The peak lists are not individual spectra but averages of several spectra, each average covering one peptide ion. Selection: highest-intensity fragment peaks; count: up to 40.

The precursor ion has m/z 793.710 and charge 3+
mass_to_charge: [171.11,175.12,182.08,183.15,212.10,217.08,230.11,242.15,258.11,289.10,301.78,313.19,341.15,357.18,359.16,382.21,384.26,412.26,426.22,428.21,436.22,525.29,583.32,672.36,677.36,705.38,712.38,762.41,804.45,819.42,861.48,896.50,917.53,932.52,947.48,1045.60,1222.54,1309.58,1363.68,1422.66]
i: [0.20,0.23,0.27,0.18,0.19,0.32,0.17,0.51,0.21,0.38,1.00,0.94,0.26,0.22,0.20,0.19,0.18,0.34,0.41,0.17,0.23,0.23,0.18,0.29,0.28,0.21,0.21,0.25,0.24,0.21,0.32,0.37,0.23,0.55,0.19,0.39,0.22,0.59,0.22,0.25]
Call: AASEAVK[+43.0058]DAALSC[+57.0215]DQFFVNHR
How sure: 99%
Modified residues: carbamylation on K7 and carbamidomethylation on C13
Formula: C101H155N31O34S
Theoretical neutral mass: 2378.1073 Da
Share of listed intensity explained: 30%
Bonds covered: 11 of 20
Residues whose order the peaks leave open: A1-S3, A5-A10, C13-D14, N19-H20
Matched peaks:
| m/z | ion |
|---|---|
| 175.12 | y1+ |
| 212.10 | b3-H2O+ |
| 230.11 | b3+ |
| 258.11 | internal DAA |
| 341.15 | b4-H2O+ |
| 359.16 | b4+ |
| 426.22 | y3+ |
| 525.29 | y4+ |
| 672.36 | y5+ |
| 819.42 | y6+ |
| 947.48 | y7+ |
| 1222.54 | y9+ |
| 1309.58 | y10+ |
| 1422.66 | y11+ |

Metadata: Sample origin: Escherichia coli. The spectra were recorded with HCD fragmentation.